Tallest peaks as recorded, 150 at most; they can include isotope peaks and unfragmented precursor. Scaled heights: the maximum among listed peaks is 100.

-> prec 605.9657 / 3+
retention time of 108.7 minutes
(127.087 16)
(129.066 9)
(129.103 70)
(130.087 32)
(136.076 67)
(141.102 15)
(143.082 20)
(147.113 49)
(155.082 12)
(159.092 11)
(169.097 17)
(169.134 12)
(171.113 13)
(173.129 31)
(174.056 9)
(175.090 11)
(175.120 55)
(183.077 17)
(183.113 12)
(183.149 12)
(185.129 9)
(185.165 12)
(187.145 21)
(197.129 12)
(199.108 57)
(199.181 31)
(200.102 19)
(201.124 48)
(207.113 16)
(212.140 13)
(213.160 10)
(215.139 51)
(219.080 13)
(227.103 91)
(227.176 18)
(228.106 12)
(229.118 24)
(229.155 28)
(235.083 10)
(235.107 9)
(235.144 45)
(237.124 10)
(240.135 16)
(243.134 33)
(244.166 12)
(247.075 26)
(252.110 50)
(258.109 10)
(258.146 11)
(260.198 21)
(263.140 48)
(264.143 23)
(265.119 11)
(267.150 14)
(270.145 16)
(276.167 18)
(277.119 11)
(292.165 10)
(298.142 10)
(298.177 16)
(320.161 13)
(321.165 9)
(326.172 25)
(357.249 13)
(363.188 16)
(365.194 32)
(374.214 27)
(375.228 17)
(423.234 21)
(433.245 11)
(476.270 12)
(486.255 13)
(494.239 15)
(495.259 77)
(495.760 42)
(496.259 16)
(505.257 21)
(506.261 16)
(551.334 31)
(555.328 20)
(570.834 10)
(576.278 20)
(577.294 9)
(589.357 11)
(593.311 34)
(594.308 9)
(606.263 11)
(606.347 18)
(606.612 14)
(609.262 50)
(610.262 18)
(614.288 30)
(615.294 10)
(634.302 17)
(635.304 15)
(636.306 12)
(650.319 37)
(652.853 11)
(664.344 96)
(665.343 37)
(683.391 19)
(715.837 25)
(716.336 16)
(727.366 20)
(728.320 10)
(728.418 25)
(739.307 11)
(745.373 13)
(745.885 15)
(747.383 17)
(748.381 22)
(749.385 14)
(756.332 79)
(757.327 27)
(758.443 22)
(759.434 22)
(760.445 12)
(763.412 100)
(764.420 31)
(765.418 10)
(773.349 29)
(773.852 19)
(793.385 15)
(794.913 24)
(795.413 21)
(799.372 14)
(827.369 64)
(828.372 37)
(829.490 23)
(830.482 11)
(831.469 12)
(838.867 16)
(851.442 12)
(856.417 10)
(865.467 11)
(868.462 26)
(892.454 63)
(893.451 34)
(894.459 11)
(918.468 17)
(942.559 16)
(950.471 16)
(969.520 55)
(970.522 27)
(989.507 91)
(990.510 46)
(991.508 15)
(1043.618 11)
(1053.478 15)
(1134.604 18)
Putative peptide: NHIEDFAPEVAW(diox)VTR
Assignment confidence: 0.90
Elemental formula: C81H118N22O26; Protein: Bifunctional glutamate/proline--tRNA ligase (Eprs1, Q8CGC7); Neutral mass: 1814.875 Da; Residues whose order the peaks leave open: N1-H2, W12-V13
Fragment matches:
mz,ion
159.092,imm(W)
175.120,y1
235.083,b2-17
252.110,b2
276.167,y2
298.142,internal APE
326.172,internal PEV
365.194,b3
486.255,y8-18^2+
494.239,b4
495.259,y8^2+
495.760,y8^2+ isotope
496.259,y8^2+ 2nd isotope
576.278,y4-17
593.311,y4
594.308,y4 isotope
609.262,b5
610.262,b5 isotope
664.344,y5
665.343,y5 isotope
739.307,b6-17
756.332,b6
763.412,y6
764.420,y6 isotope
765.418,y6 2nd isotope
799.372,a7
827.369,b7
828.372,b7 isotope
892.454,y7
893.451,y7 isotope
894.459,y7 2nd isotope
989.507,y8
990.510,y8 isotope
991.508,y8 2nd isotope

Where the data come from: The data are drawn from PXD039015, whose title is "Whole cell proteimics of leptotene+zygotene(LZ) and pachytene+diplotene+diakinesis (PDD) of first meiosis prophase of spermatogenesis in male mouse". organism=Mus musculus. The proteins had been digested by trypsin. Data were collected with HCD fragmentation on Q Exactive Plus.